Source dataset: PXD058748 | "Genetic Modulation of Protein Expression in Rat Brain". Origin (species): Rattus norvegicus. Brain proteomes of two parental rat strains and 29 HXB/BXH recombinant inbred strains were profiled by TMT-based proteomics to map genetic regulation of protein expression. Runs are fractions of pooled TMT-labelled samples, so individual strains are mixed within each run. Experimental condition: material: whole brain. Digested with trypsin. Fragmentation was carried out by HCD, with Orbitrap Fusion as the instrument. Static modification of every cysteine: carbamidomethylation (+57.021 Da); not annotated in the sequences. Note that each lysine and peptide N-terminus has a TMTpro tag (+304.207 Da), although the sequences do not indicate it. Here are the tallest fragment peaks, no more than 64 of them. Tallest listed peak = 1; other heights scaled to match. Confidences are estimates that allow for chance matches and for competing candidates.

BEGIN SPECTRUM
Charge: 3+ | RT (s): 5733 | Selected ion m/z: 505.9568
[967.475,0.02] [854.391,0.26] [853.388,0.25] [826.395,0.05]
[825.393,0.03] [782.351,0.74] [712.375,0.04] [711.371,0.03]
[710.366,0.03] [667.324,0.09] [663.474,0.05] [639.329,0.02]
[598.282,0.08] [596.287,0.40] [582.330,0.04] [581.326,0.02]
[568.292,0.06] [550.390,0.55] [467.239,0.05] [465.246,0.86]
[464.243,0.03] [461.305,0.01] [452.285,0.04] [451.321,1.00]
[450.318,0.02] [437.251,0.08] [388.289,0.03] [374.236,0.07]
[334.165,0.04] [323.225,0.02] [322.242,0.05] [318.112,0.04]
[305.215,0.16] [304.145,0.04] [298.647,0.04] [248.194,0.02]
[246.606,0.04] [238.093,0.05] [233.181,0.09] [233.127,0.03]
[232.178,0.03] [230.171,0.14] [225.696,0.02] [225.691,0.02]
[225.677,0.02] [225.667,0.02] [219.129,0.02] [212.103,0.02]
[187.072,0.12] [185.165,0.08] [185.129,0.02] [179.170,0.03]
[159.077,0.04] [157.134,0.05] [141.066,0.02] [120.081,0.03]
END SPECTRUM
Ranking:
1) CMADALVK - 0.99
Modifications: only the fixed ones
Calculated monoisotopic mass: 1514.8446 Da
Protein's organism: Rattus norvegicus
Neutral mass: 1514.849 Da
Residues whose order the peaks leave open: none
Peak labels: 157.134 [internal-AL-CO], 159.077 [internal-AD-CO], 185.129 [internal-AL], 187.072 [internal-AD], 305.215 [intact tag], 318.112 [internal-MAD], 437.251 [a1], 451.321 [y1], 465.246 [b1], 550.390 [y2], 568.292 [a2], 596.287 [b2], 639.329 [a3], 663.474 [y3], 667.324 [b3], 782.351 [b4], 825.393 [a5], 853.388 [b5], 854.391 [b5+i]